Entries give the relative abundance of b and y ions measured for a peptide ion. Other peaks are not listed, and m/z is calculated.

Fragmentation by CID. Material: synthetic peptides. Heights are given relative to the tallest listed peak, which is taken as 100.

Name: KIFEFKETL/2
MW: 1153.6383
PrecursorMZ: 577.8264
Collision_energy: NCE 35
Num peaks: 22
233.150 14 y2
242.186 12 b2
319.181 1 y5²⁺
333.186 1 b5²⁺
362.192 3 y3
383.703 1 y6²⁺
389.255 9 b3
397.234 1 b6²⁺
457.237 1 y7²⁺
461.755 6 b7²⁺
490.287 25 y4
512.279 38 b8²⁺
513.779 2 y8²⁺
518.297 19 b4
637.356 43 y5
665.366 29 b5
766.398 18 y6
793.461 22 b6
913.467 100 y7
922.503 16 b7
1023.551 3 b8
1026.551 47 y8

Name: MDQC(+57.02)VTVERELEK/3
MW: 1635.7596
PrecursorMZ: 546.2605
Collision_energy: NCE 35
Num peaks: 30
195.123 1 y3²⁺
247.075 5 b2
276.155 1 y2
337.695 1 y5²⁺
375.133 2 b3
389.239 1 y3
402.217 1 y6²⁺
451.751 2 y7²⁺
502.275 7 y8²⁺
518.282 2 y4
535.164 3 b4
551.809 1 y9²⁺
560.250 1 b9²⁺
624.771 1 b10²⁺
631.824 21 y10²⁺
634.232 1 b5
674.383 1 y5
681.313 1 b11²⁺
695.853 55 y11²⁺
745.834 3 b12²⁺
753.367 100 y12²⁺
803.426 1 y6
834.348 1 b7
902.494 1 y7
963.391 1 b8
1003.542 1 y8
1102.610 1 y9
1119.492 1 b9
1248.535 1 b10
1361.619 1 b11

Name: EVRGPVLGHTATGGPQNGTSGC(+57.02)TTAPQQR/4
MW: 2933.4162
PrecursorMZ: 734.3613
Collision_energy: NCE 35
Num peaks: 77
216.122 1 y3²⁺
229.118 1 b2
264.648 8 y4²⁺
270.150 1 b5²⁺
300.167 1 y5²⁺
303.178 2 y2
315.847 1 b9³⁺
350.690 1 y6²⁺
373.209 1 b11³⁺
376.227 1 b7²⁺
385.219 1 b3
401.214 1 y7²⁺
406.891 1 b12³⁺
431.236 2 y3
442.241 1 b4
444.905 1 b14³⁺
473.267 1 b9²⁺
477.256 1 b15³⁺
509.740 1 y9²⁺
519.943 1 b16³⁺
523.791 2 b10²⁺
528.289 100 y4
539.294 1 b5
553.256 3 y10²⁺
557.957 2 b17³⁺
559.309 3 b11²⁺
576.964 7 b18³⁺
599.326 25 y5
603.780 1 y11²⁺
609.833 3 b12²⁺
610.647 14 b19³⁺
632.291 2 y12²⁺
638.344 3 b13²⁺
638.362 3 b6
639.657 2 b20³⁺
658.664 4 b21³⁺
666.855 5 b14²⁺
689.312 4 y13²⁺
700.374 15 y6
709.659 6 y21³⁺
712.008 7 b22³⁺
715.381 7 b15²⁺
751.446 1 b7
753.342 2 y14²⁺
766.361 1 y23³⁺
779.410 35 b16²⁺
799.384 2 y24³⁺
801.421 6 y7
801.868 6 y15²⁺
803.052 71 b25³⁺
808.468 1 b8
830.379 1 y16²⁺
831.735 1 y25³⁺
836.432 8 b17²⁺
850.742 1 y26³⁺
864.942 5 b18²⁺
878.089 2 b27³⁺
902.776 1 y27³⁺
909.413 2 y18²⁺
915.466 14 b19²⁺
935.798 1 y28³⁺
944.932 1 y19²⁺
958.982 8 b20²⁺
961.452 5 y8
987.493 8 b21²⁺
1018.473 5 y9
1046.574 1 b10
1063.985 1 y21²⁺
1092.496 1 y22²⁺
1105.505 4 y10
1168.556 1 b24²⁺
1198.572 1 y24²⁺
1206.553 1 y11
1263.575 1 y12
1332.702 1 b14
1353.660 1 y27²⁺
1380.660 1 b28²⁺

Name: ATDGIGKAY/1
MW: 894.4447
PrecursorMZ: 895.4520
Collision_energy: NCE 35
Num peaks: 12
288.119 1 b3
345.140 5 b4
381.213 7 y3
438.235 17 y4
458.225 15 b5
515.246 8 b6
551.319 2 y5
608.340 33 y6
643.341 26 b7
714.378 100 b8
723.367 8 y7
824.415 1 y8

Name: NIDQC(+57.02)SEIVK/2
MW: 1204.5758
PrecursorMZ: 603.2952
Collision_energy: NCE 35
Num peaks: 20
228.134 14 b2
246.181 3 y2
288.174 1 y5²⁺
343.161 3 b3
359.265 3 y3
432.218 1 y7²⁺
471.220 3 b4
488.308 2 y4
489.732 4 y8²⁺
546.274 6 y9²⁺
575.340 5 y5
631.250 2 b5
718.282 1 b6
735.371 10 y6
847.325 3 b7
863.429 12 y7
960.409 6 b8
978.456 100 y8
1059.478 10 b9
1091.540 1 y9